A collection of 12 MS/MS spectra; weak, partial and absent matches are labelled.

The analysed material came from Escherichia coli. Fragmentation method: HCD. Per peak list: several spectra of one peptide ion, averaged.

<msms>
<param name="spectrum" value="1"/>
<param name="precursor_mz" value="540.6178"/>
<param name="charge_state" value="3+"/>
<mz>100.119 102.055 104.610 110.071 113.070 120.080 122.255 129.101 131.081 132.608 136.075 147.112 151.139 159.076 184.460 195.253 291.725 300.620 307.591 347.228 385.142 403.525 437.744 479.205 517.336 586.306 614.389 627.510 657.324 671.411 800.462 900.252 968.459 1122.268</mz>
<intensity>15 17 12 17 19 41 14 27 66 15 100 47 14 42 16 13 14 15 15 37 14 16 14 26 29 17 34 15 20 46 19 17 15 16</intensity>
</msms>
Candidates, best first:
1. ASN(deam)GRGIYEGPGISIK (confidence 0.99)
Theoretical neutral mass: 1618.8315 Da
Bond coverage: 8 of 15
Assignments: y1 147.112; y3 347.228; y5 517.336; y6 614.389; y7 671.411; y8 800.462; b2 159.076; b7 657.324; y1-H2O 129.101; a2 131.081; imm. E 102.055; imm. Y 136.075

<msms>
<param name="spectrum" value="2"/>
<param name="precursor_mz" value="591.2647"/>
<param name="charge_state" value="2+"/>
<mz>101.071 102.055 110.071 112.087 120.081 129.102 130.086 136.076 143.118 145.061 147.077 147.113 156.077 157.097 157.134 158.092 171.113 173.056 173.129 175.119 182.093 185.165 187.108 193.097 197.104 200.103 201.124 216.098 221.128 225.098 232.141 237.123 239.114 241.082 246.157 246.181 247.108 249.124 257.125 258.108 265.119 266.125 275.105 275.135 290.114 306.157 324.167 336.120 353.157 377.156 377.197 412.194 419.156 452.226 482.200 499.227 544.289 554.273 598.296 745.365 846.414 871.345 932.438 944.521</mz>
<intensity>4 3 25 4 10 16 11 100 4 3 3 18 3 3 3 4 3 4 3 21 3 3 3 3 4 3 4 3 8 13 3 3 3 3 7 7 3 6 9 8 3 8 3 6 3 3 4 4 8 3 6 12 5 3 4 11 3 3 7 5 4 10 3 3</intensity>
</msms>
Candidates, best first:
1. DGYTFVSHQQ (confidence 0.99)
Theoretical neutral mass: 1180.5149 Da
Bond coverage: 8 of 9
Assignments: y1 147.077; y2 275.135; y3 412.194; y4 499.227; y5 598.296; y6 745.365; y7 846.414; b2 173.056; b3 336.120; y2-H2O 257.125; y2-NH3 258.108; y4-NH3 482.200; b4-H2O 419.156; a2 145.061; internal VS 187.108; internal SH-CO 197.104; internal TF-CO 221.128; internal SH 225.098; internal YT-CO 237.123; internal YT-H2O 247.108; internal TF 249.124; internal YT 265.119; internal HQ 266.125; internal VSH-H2O 306.157; internal VSH 324.167; internal SHQ 353.157; internal VSHQ 452.226; imm. Q 101.071; imm. H 110.071; imm. F 120.081; imm. Y 136.076

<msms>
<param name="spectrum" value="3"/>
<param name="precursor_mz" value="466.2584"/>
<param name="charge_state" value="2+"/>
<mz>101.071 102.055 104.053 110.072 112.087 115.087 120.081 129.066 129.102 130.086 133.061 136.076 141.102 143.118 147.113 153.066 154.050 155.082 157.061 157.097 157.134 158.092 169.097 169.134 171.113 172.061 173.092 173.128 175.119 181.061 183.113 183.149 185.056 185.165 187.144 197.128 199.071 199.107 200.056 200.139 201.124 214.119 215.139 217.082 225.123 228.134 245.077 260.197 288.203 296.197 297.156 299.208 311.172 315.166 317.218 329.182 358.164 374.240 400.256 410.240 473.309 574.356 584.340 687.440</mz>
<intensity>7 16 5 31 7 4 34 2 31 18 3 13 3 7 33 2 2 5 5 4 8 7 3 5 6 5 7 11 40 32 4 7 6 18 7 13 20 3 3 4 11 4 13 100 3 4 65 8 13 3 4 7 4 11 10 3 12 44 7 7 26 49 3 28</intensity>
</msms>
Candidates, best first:
1. DELTVGGIK (confidence 0.99)
Theoretical neutral mass: 930.5022 Da
Bond coverage: 7 of 8
Assignments: y1 147.113; y2 260.197; y3 317.218; y4 374.240; y5 473.309; y6 574.356; y7 687.440; b2 245.077; b3 358.164; y1-H2O 129.102; y1-NH3 130.086; y3-H2O 299.208; a2 217.082; internal GI-CO 143.118; internal VG 157.097; internal GI 171.113; internal TV-CO 173.128; internal TV-H2O 183.113; internal LT-CO 187.144; internal LT-H2O 197.128; internal TV 201.124; internal VGG 214.119; internal LT 215.139; internal GGI 228.134; internal TVGG 315.166; imm. E 102.055

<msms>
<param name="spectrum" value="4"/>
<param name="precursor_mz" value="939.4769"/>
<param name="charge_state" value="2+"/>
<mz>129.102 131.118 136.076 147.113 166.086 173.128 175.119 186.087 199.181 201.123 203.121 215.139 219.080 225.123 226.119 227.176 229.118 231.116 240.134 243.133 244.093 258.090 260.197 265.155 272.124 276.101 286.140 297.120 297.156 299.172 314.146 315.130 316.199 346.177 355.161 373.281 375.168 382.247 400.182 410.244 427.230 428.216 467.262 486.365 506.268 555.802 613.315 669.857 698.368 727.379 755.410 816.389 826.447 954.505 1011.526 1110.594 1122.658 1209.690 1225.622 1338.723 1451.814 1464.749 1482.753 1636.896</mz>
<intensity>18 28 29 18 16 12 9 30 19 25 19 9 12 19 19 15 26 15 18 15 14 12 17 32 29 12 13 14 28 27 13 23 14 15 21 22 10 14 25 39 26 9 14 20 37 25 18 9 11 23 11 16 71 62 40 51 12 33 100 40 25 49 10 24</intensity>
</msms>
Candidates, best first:
1. APGAIGPYVQGVDLGSMVF (confidence 0.95)
Theoretical neutral mass: 1876.9393 Da
Bond coverage: 13 of 18
Assignments: y1 166.086; y2 265.155; b3 226.119; b4 297.156; b5 410.244; b6 467.262; b8 727.379; b9 826.447; b10 954.505; b11 1011.526; b12 1110.594; b13 1225.622; b16 1482.753; b16-H2O 1464.749; a5 382.247; internal QG 186.087; internal DL-CO 201.123; internal MV-CO 203.121; internal SM 219.080; internal DL 229.118; internal MV 231.116; internal GSM-H2O 258.090; internal GVD 272.124; internal GSM 276.101; internal DLG 286.140; internal GAIG 299.172; internal GSMV 375.168; internal QGVD 400.182; imm. Y 136.076

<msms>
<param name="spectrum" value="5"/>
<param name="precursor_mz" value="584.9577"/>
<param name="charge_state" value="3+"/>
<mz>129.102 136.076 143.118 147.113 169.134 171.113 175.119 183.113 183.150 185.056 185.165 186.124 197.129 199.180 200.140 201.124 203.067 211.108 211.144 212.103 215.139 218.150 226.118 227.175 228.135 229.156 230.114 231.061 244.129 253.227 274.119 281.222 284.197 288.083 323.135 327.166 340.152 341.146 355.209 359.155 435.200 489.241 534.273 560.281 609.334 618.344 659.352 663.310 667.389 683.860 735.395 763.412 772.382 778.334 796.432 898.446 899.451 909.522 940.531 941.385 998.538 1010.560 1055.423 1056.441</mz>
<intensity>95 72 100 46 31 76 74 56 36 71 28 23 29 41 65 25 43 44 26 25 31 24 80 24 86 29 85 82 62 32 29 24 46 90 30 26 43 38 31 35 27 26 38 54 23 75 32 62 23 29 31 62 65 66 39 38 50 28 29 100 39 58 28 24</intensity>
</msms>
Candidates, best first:
1. DDGVMPQTIEAIQHAK (confidence 0.99)
Theoretical neutral mass: 1751.8512 Da
Bond coverage: 11 of 15
Assignments: y1 147.113; y2 218.150; y3 355.209; y6 667.389; y7 796.432; y8 909.522; y9 1010.560; y11++ 618.344; y12++ 683.860; b2 231.061; b3 288.083; y1-H2O 129.102; y2-H2O 200.140; y2-NH3 201.124; y11-H2O++ 609.334; a2 203.067; internal PQT 327.166

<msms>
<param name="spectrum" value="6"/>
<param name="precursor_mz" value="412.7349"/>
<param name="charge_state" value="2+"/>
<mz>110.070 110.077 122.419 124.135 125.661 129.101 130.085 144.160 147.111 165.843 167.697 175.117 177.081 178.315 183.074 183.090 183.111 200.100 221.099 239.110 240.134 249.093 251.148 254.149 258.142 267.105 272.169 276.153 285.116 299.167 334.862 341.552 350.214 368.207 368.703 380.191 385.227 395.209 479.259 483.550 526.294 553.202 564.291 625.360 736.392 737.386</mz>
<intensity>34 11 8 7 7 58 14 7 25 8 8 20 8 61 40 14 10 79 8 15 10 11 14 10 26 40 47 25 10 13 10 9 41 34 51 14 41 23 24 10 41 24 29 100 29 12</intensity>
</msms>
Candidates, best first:
1. AQVLHEK (confidence 0.98)
Theoretical neutral mass: 823.4552 Da
Bond coverage: 4 of 6
Assignments: y1 147.111; y2 276.153; y4 526.294; y5 625.360; b2 200.100; b3 299.167; y1-H2O 129.101; y1-NH3 130.085; y2-H2O 258.142; y6-NH3 736.392; y6-H2O++ 368.207; y6-NH3++ 368.703; b2-NH3 183.074; internal HE-CO 239.110; internal HE-H2O 249.093; internal LH 251.148; internal HE 267.105; internal VLH 350.214; internal LHE 380.191; internal VLHE 479.259; imm. H 110.070; y6-NH3 iso1 737.386

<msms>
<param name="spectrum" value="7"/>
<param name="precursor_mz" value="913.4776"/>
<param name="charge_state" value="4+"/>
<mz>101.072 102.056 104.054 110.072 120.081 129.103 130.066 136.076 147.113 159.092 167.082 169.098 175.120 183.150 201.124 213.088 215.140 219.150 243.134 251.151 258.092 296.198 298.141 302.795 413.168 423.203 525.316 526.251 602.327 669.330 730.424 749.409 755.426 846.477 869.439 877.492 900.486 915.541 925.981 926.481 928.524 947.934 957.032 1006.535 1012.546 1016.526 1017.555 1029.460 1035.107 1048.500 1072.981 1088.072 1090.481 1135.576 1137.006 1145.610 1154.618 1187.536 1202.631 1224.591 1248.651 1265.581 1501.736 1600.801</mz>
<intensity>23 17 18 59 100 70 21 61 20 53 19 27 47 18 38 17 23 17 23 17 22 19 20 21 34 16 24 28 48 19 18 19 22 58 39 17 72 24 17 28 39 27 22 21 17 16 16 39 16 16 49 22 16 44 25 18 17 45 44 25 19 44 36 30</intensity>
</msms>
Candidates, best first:
1. DLFSRPVLPEMTDVHLPLNLN(deam)IEEFKGEQLR (confidence 0.70)
2. DLFSRPVLPEMTDVHLPLN(deam)LNIEEFKGEQLR (confidence 0.20)
The site of the modification is ambiguous.
Assignments for the leading candidate: y1 175.120; y5 602.327; y6 730.424; y7 877.492; y8 1006.535; y9 1135.576; y10 1248.651; b8 928.524; b10 1154.618; b13 1501.736; b14 1600.801; b15++ 869.439; b16++ 925.981; b19++ 1088.072; a2 201.124; imm. Q 101.072; imm. E 102.056; imm. M 104.054; imm. H 110.072; imm. F 120.081; b16++ iso1 926.481

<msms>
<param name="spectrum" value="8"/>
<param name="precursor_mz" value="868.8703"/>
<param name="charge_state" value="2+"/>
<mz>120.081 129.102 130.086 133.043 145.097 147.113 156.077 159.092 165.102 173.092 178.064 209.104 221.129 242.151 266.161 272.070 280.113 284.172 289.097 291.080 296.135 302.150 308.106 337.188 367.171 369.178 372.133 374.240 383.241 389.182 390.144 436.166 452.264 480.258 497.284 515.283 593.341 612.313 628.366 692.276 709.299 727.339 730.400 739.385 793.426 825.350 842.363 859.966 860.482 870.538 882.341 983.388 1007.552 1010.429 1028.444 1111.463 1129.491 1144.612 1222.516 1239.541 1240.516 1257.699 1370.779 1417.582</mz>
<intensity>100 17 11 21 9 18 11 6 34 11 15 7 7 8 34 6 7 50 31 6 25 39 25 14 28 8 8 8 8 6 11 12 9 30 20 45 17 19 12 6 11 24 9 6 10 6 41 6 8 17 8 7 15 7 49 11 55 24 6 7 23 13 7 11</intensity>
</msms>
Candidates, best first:
1. ATFC(cam)QTWDDDNVHK (confidence 0.99)
Theoretical neutral mass: 1735.7260 Da
Bond coverage: 11 of 13
Assignments: y1 147.113; y2 284.172; y3 383.241; y4 497.284; y5 612.313; y6 727.339; y7 842.363; y8 1028.444; y9 1129.491; y11 1417.582; b2 173.092; b6 709.299; y1-H2O 129.102; y1-NH3 130.086; y2-H2O 266.161; y4-NH3 480.258; y10-H2O 1239.541; y10-NH3 1240.516; b3-H2O 302.150; b6-NH3 692.276; a2 145.097; internal FC(cam)-CO 280.113; internal C(cam)Q 289.097; internal FC(cam) 308.106; internal C(cam)QT-H2O 372.133; internal C(cam)QT 390.144; internal FC(cam)Q 436.166; imm. F 120.081; imm. C(cam) 133.043; imm. W 159.092

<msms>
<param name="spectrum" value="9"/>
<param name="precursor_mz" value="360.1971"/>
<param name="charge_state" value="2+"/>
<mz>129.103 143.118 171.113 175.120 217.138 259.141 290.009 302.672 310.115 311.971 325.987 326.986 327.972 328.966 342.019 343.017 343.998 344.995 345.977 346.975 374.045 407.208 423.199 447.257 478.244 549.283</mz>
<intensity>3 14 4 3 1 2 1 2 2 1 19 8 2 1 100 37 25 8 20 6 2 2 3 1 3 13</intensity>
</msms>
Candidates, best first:
1. AVAAMTR (confidence 0.90)
Theoretical neutral mass: 718.3796 Da
Bond coverage: 4 of 6
Assignments: y1 175.120; y3 407.208; y4 478.244; y5 549.283; b2 171.113; y2-NH3 259.141; a2 143.118

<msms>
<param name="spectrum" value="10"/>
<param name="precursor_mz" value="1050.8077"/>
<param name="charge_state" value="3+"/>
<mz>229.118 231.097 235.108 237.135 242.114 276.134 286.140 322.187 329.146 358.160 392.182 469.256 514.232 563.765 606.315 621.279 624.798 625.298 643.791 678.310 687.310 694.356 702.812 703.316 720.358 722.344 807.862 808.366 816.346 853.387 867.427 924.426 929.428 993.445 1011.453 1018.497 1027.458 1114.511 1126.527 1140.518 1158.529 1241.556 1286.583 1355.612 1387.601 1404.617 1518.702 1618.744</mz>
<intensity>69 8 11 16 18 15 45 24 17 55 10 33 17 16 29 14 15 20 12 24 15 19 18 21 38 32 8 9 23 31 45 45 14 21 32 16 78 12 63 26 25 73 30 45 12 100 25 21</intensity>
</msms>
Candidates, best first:
1. DLELGGHMASFQ(deam)SSATIYDVC(cam)FNHFFR (confidence 0.99)
Theoretical neutral mass: 3149.4011 Da
Bond coverage: 17 of 26
Assignments: y2 322.187; y3 469.256; y4 606.315; y5 720.358; y6 867.427; y7 1027.458; y7++ 514.232; y8 1126.527; y8++ 563.765; y9 1241.556; y9++ 621.279; y10 1404.617; y10++ 702.812; y12 1618.744; b2 229.118; b3 358.160; b7 722.344; b8 853.387; b9 924.426; b10 1011.453; b11 1158.529; y10-NH3 1387.601; b10-H2O 993.445; b11-H2O 1140.518; a7 694.356; internal SF 235.108; internal IYD 392.182; y10++ iso1 703.316

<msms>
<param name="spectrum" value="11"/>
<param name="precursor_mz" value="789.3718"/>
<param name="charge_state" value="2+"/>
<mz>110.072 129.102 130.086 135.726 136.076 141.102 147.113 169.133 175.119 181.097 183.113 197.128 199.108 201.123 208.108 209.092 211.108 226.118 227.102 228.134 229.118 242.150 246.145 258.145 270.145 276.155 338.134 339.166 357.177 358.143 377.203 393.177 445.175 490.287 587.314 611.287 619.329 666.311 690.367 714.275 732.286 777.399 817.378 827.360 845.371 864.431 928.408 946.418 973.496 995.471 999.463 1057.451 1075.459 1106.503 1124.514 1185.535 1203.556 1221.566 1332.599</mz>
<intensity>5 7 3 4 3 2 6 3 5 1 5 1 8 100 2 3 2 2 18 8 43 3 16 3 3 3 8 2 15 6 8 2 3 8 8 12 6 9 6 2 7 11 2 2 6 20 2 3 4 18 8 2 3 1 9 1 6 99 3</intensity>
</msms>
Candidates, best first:
1. DLQPEMSSAELTEK (confidence 0.99)
Theoretical neutral mass: 1576.7291 Da
Bond coverage: 12 of 13
Assignments: y1 147.113; y2 276.155; y3 377.203; y4 490.287; y5 619.329; y6 690.367; y7 777.399; y8 864.431; y9 995.471; y10 1124.514; y11 1221.566; y11++ 611.287; b2 229.118; b3 357.177; y1-H2O 129.102; y1-NH3 130.086; y2-H2O 258.145; y10-H2O 1106.503; y11-H2O 1203.556; y12-NH3 1332.599; y12-H2O++ 666.311; b2-H2O 211.108; b3-H2O 339.166; a2 201.123; internal PE-CO 199.108; internal PE-H2O 209.092; internal QP 226.118; internal PE 227.102; internal LQ 242.150; internal PEM 358.143; internal PEMS 445.175

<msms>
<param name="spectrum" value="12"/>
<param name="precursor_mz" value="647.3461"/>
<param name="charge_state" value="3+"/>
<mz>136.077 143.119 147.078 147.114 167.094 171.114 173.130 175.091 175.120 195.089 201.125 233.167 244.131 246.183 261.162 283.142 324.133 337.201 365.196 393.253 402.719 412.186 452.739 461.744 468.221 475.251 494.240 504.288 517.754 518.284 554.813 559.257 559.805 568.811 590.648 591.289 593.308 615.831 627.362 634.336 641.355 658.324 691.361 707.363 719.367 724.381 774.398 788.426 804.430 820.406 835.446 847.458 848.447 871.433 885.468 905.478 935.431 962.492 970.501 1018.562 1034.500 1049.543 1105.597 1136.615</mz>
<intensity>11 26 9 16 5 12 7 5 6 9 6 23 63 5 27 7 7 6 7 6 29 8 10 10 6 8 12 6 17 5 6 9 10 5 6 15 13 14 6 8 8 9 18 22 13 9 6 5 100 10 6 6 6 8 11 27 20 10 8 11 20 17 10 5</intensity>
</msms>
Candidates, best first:
1. AVGHEVNKSLTPGQEFVK (confidence 0.99)
Theoretical neutral mass: 1939.0163 Da
Bond coverage: 11 of 17
Assignments: y1 147.114; y2 246.183; y3 393.253; y7 804.430; y7++ 402.719; y8 905.478; y9 1018.562; y10 1105.597; y14++ 788.426; y16++ 885.468; y16+++ 590.648; b2 171.114; b4 365.196; b5 494.240; b6 593.308; b8 835.446; b9++ 461.744; b10++ 518.284; b11 1136.615; b11++ 568.811; b15++ 774.398; y4-H2O 504.288; y15-NH3++ 848.447; b9-H2O++ 452.739; b11-H2O++ 559.805; a2 143.119; a4 337.201; internal GH-CO 167.094; internal SL-CO 173.130; internal GH 195.089; internal SL 201.125; internal PGQ 283.142; internal GHE 324.133; internal PGQE 412.186; internal PGQEF 559.257; internal PGQEFV 658.324